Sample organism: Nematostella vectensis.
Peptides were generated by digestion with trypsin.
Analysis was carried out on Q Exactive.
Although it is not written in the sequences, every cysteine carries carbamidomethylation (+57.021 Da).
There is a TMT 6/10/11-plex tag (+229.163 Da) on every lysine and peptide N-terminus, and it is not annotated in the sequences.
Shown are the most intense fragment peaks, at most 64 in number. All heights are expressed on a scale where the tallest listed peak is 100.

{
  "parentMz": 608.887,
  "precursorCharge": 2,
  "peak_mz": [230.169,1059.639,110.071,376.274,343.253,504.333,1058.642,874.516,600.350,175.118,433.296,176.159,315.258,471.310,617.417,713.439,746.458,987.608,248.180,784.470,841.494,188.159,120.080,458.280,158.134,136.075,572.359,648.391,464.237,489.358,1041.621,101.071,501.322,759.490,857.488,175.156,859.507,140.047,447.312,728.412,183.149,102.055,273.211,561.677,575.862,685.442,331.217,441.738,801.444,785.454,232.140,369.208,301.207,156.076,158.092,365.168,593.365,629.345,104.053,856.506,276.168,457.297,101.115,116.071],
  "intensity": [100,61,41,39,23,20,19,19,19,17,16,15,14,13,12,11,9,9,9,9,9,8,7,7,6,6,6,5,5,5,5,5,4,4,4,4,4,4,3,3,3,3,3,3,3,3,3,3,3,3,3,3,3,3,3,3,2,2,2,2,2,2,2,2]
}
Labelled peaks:
* 376.274 = y1 +K
* 433.296 = y2 +G
* 504.333 = y3 +A
* 617.417 = y4 +I
* 746.458 = y5 +E
* 874.516 = y6 +Q
* 343.253 = b1 +L
* 471.310 = b2 +Q
* 600.350 = b3 +E
* 713.439 = b4 +I
* 784.470 = b5 +A
* 841.494 = b6 +G
* 856.506 = y6-H2O
* 857.488 = y6-NH3
* 315.258 = a1
* 572.359 = a3
* 685.442 = a4
* 101.071 = imm. Q
* 102.055 = imm. E
* 230.169 = whole tag
Putative IDs:
  LQEIAGK - 99%
PTMs: only the fixed ones; Calculated mass: 1215.7593 Da; Explained intensity: 52%; Measured neutral mass: 1215.759 Da; Residues the ladder does not order: none